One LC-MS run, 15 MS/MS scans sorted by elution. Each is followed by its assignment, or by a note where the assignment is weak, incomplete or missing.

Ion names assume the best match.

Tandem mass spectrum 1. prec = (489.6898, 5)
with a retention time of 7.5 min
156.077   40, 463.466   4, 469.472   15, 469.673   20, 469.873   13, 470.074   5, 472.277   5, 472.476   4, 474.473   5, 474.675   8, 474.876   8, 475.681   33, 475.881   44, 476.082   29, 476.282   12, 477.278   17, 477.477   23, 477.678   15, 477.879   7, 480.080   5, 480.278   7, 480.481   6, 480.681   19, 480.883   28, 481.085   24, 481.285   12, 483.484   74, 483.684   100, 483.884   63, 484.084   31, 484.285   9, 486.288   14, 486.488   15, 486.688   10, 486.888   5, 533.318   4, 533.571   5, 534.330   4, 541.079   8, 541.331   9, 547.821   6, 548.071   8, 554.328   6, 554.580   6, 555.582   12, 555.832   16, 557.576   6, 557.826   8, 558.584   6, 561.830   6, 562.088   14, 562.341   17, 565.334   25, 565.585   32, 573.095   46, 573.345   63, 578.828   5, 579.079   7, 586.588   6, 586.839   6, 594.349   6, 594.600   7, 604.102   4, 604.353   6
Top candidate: unknown

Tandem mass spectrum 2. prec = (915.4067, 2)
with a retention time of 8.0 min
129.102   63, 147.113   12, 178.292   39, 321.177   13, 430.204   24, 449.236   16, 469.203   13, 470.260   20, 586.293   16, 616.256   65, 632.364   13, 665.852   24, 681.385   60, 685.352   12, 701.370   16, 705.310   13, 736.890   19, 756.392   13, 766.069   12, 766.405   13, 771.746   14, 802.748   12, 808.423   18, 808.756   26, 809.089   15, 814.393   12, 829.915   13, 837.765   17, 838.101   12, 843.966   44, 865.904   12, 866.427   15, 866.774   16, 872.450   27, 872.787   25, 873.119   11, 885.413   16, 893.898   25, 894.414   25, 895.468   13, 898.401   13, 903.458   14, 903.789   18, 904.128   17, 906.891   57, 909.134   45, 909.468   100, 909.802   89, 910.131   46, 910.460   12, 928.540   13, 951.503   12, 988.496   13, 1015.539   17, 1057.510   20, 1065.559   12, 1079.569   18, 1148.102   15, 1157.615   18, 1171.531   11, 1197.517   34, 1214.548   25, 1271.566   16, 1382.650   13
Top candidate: not identified

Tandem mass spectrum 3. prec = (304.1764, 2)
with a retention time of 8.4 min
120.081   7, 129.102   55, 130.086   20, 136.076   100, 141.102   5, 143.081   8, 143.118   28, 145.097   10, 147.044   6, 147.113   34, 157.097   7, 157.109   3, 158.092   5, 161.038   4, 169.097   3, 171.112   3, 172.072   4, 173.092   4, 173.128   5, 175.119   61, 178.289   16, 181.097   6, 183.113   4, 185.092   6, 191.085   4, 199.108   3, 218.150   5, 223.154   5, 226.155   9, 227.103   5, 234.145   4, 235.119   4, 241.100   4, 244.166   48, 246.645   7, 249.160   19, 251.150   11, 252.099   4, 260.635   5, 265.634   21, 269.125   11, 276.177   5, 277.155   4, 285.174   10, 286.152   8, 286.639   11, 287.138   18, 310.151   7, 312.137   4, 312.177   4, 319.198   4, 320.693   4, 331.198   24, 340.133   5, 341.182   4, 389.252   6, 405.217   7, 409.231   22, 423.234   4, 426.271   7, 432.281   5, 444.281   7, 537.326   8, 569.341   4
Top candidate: not identified

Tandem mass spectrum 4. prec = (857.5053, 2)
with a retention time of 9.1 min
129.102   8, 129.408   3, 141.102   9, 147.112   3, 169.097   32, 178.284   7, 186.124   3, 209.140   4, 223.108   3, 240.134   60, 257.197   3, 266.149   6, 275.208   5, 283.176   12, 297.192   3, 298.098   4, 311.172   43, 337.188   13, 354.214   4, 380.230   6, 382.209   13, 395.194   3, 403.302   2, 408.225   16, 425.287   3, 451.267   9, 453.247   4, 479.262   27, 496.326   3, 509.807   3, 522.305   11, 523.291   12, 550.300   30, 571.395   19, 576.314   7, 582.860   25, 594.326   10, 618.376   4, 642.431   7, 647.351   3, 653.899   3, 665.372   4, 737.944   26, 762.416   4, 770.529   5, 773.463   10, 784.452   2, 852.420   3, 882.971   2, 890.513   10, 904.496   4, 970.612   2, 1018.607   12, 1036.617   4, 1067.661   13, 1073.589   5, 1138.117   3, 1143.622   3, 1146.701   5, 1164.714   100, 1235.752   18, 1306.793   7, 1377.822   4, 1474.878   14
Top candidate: unassigned

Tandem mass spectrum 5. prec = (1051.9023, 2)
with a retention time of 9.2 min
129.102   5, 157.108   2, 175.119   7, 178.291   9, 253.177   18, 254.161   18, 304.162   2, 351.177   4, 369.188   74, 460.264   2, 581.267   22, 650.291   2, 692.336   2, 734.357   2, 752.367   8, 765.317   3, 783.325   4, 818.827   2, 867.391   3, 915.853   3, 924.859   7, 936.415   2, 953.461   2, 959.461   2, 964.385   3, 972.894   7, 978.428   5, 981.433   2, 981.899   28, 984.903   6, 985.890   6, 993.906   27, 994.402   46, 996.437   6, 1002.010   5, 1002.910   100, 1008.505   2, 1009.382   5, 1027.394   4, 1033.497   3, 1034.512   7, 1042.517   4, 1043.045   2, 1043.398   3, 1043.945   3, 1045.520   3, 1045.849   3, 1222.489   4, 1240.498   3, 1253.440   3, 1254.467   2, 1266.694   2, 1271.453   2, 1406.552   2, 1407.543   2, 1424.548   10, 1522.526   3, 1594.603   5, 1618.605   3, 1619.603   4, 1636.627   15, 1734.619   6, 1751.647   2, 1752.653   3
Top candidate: unassigned

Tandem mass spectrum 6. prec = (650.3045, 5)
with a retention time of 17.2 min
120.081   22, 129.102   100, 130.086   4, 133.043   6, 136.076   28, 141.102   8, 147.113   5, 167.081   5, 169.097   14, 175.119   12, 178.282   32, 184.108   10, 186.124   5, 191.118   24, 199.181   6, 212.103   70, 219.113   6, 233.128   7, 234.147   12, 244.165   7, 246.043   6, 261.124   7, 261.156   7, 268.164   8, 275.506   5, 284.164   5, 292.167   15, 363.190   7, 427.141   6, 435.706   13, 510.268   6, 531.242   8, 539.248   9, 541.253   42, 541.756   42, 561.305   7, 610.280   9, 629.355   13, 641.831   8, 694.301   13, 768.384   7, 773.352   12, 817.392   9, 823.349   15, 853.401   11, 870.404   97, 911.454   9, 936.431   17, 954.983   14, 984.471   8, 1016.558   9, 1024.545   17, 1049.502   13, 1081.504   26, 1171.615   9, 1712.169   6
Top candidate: unknown

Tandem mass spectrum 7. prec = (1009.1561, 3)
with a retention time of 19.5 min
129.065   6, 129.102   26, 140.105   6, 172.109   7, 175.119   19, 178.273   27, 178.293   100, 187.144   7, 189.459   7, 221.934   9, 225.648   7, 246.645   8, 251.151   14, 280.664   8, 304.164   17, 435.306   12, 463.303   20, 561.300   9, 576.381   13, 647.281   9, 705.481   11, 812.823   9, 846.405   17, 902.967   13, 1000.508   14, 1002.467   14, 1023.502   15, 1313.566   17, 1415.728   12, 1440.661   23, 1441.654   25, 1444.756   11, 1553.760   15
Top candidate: unidentified

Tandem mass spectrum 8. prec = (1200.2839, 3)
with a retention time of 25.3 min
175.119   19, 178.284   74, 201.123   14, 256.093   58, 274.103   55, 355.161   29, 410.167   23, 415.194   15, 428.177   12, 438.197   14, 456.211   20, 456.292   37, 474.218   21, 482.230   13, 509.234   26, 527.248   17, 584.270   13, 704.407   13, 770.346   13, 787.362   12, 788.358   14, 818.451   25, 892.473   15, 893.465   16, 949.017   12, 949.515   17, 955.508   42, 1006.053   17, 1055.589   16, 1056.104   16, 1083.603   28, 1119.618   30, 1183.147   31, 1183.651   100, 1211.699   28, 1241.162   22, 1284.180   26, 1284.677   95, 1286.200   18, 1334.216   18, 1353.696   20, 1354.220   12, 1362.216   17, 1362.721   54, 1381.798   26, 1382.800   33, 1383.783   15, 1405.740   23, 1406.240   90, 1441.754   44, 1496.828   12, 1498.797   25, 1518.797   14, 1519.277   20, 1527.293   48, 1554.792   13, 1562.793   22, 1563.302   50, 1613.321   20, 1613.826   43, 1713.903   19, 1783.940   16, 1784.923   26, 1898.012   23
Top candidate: no reliable match

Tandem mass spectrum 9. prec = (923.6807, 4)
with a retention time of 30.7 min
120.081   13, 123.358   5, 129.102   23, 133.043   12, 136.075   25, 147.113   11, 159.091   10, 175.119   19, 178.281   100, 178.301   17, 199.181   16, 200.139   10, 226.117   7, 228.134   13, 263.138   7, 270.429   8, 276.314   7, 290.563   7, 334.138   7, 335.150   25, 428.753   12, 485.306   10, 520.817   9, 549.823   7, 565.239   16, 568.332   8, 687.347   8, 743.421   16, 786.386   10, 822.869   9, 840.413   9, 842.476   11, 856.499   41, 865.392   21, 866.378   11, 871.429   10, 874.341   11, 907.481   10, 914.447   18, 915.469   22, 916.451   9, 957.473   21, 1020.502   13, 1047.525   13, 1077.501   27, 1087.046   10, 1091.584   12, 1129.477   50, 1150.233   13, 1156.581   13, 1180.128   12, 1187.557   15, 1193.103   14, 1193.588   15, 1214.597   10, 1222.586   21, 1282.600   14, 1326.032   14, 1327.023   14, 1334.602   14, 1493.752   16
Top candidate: no reliable match

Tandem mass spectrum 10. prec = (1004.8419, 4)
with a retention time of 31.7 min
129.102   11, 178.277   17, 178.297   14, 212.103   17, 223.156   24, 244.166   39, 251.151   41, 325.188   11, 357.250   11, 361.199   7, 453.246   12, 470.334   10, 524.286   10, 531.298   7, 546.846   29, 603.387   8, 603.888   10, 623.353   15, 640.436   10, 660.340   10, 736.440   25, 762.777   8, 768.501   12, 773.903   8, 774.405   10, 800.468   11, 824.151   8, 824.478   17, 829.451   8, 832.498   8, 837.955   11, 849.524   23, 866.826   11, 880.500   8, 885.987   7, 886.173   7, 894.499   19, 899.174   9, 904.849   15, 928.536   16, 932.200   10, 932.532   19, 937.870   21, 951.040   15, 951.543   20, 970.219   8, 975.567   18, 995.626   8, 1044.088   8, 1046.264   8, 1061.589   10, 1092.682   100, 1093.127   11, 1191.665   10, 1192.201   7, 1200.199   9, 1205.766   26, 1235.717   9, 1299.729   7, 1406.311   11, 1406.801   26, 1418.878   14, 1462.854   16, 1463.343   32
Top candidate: unassigned

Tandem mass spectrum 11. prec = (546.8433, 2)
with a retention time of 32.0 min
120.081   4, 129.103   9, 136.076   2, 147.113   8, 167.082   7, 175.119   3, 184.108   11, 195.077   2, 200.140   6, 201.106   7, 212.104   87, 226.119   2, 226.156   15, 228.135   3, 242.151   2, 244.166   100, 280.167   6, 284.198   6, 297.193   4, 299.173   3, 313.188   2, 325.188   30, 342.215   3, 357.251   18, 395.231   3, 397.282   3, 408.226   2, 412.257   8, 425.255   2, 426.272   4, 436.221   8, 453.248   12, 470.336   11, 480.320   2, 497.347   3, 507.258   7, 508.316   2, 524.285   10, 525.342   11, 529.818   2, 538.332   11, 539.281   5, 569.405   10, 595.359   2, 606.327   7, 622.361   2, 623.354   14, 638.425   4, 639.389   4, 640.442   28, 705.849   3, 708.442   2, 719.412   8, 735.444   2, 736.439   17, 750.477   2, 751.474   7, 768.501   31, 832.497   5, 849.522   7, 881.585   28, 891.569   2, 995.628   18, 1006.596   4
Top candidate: unassigned

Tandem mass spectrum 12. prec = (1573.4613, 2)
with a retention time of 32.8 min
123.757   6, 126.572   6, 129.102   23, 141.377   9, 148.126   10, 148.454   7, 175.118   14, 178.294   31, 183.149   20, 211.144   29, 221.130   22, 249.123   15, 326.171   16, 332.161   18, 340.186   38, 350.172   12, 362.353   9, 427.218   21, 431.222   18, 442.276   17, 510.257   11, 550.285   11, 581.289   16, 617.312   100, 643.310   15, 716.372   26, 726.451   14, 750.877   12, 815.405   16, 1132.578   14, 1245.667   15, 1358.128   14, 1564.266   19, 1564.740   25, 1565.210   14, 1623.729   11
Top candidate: no reliable match

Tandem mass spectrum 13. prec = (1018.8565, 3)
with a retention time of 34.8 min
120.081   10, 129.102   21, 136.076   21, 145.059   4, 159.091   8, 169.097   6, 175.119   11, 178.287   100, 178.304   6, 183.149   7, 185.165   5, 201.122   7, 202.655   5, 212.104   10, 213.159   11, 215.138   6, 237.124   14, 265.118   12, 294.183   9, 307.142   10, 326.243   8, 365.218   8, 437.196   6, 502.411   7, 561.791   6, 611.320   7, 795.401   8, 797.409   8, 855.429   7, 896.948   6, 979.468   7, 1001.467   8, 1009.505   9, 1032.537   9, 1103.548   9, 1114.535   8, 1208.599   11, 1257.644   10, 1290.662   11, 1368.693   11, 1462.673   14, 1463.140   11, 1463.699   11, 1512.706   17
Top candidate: unknown

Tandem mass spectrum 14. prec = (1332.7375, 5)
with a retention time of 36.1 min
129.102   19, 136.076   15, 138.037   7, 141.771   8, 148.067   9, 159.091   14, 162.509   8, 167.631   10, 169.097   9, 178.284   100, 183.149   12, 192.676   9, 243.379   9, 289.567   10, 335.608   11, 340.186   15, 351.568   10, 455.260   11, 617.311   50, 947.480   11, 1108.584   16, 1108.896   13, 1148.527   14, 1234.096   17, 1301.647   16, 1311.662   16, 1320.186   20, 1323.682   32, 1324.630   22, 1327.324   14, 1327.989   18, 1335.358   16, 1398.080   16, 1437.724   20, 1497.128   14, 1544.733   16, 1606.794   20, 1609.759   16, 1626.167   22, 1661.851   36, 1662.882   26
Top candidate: not identified

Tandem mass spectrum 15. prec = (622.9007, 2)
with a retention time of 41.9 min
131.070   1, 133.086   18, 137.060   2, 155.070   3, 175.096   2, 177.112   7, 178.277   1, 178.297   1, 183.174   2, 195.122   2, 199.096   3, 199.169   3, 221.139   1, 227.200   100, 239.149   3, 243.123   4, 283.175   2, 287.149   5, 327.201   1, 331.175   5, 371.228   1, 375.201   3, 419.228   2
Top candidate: unassigned

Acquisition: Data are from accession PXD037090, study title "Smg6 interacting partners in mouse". Sample organism: Mus musculus. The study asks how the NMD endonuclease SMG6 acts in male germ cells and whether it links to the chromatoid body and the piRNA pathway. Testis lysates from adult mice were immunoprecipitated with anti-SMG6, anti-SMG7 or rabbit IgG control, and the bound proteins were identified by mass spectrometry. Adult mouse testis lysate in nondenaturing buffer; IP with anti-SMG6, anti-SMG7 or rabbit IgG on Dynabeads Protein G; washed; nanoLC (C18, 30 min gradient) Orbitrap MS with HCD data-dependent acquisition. Sample conditions: material: chromatoid body from testis; genotype: Smg6 germ-cell conditional knockout (Ngn3-Cre); extract: DDX4 immunoprecipitation (chromatoid body isolation). Enzymatic digestion was performed using trypsin. Precursors were fragmented using HCD; instrument: LTQ Orbitrap Elite.